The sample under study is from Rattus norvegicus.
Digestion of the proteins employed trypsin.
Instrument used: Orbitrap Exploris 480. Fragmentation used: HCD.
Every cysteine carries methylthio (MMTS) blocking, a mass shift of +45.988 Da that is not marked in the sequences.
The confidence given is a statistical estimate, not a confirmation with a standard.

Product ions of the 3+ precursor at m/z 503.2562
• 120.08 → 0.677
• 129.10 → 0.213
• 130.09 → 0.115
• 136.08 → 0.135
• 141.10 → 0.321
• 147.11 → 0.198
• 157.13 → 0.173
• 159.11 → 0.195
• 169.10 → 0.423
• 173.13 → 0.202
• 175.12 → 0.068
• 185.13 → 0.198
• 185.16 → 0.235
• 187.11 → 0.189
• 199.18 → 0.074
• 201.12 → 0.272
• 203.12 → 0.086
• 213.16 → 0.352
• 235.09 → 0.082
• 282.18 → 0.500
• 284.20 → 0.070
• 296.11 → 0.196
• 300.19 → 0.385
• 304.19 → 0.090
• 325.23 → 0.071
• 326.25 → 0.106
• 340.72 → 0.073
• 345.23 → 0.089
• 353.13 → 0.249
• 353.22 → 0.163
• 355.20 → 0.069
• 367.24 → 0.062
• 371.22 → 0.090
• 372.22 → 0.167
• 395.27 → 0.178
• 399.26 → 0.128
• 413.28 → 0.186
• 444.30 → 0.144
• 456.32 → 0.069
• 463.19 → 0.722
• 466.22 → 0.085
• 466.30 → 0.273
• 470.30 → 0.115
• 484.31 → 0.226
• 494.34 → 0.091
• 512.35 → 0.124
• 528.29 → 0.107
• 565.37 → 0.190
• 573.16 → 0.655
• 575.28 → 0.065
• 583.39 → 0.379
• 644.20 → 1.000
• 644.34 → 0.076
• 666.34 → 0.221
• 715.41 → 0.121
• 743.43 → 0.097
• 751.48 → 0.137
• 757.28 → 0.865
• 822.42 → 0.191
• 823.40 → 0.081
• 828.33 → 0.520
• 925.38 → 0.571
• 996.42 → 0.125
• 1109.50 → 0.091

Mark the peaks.
129.10 = y1-H2O, 130.09 = y1-NH3, 147.11 = y1, 157.13 = internal LA-CO, 159.11 = a2, 169.10 = b2-H2O, 173.13 = internal SL-CO, 185.13 = internal LA, 185.16 = internal LV-CO, 187.11 = b2, 201.12 = internal SL, 213.16 = internal LV, 282.18 = b3-H2O, 284.20 = internal VLA, 296.11 = y2, 300.19 = b3, 326.25 = internal LVL, 353.13 = y3, 353.22 = internal LAPA, 399.26 = b4, 413.28 = internal SLVL, 463.19 = y9^2, 494.34 = b5-H2O, 512.35 = b5, 565.37 = b6-H2O, 573.16 = y5, 583.39 = b6, 644.20 = y6, 751.48 = b8, 757.28 = y7, 828.33 = y8, 925.38 = y9, 996.42 = y10, 1109.50 = y11

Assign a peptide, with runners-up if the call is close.
VSLVLAPALAACGCK [0.99]

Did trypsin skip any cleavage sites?
Count: 0.